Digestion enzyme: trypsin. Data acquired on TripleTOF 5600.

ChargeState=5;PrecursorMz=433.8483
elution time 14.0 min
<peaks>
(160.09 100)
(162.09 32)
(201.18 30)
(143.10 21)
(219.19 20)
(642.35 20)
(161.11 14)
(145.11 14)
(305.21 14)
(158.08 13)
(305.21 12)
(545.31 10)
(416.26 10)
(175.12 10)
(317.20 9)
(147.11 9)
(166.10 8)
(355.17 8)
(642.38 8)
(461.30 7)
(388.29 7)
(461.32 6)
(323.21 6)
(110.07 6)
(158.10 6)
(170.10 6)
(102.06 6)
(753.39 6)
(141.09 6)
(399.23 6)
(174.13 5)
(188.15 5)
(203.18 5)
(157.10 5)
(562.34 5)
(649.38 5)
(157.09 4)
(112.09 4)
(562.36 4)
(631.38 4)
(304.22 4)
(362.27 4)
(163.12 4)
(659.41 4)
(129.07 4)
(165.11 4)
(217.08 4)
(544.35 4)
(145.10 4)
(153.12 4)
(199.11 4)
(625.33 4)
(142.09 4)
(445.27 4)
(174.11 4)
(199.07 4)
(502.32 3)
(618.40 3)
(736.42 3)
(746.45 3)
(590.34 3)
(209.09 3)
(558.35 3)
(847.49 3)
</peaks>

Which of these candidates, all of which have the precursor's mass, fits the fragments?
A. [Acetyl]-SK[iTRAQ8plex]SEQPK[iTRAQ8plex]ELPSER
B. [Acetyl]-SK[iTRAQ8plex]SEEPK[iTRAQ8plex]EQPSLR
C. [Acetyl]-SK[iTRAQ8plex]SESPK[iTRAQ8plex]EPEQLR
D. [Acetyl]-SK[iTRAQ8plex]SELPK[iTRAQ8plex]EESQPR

Candidate C, [Acetyl]-SK[iTRAQ8plex]SESPK[iTRAQ8plex]EPEQLR. Matching b and y ions: 3 for A, 3 for B, 6 for C and 3 for D.

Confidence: 99%
Fragment matches: 642.35 y(5); 305.21 tag ion; 545.31 y(4); 416.26 y(3); 175.12 y(1); 102.06 a(1); 753.39 y(6)-H2O; 399.23 y(3)-NH3; 562.34 b(2); 649.38 b(3); 112.09 immonium R-NH3; 631.38 b(3)-H2O; 625.33 y(5)-NH3